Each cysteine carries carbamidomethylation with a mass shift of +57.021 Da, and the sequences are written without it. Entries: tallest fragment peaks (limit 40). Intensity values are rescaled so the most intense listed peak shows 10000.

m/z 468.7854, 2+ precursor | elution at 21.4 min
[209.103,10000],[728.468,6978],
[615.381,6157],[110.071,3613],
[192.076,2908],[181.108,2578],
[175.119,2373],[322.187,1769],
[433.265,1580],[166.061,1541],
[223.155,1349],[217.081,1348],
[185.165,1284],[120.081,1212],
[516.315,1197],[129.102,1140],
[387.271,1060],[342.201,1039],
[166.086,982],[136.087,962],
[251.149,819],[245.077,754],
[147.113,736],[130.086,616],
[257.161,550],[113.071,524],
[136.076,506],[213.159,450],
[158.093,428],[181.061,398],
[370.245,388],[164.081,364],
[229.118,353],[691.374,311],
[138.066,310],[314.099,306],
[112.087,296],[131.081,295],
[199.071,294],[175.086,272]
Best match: AHIVELVR
Reliability: 0.99
Elemental formula: C42H73N13O11; Calculated monoisotopic mass: 935.5553 Da; Explained intensity: 74%; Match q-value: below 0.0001; Observed mass: 935.556 Da
Fragment annotation:
175.119: y1
387.271: y3
516.315: y4
615.381: y5
728.468: y6
433.265: y7++
209.103: b2
322.187: b3
158.093: y1-NH3
257.161: y2-NH3
370.245: y3-NH3
181.108: a2
185.165: int IV-CO
213.159: int IV
223.155: int HI-CO
229.118: int VE
251.149: int HI
342.201: int IVE
110.071: immonium H
112.087: immonium R-NH3

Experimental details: The enzyme used for digestion was trypsin. The spectra come from Q Exactive, and fragmentation was by HCD.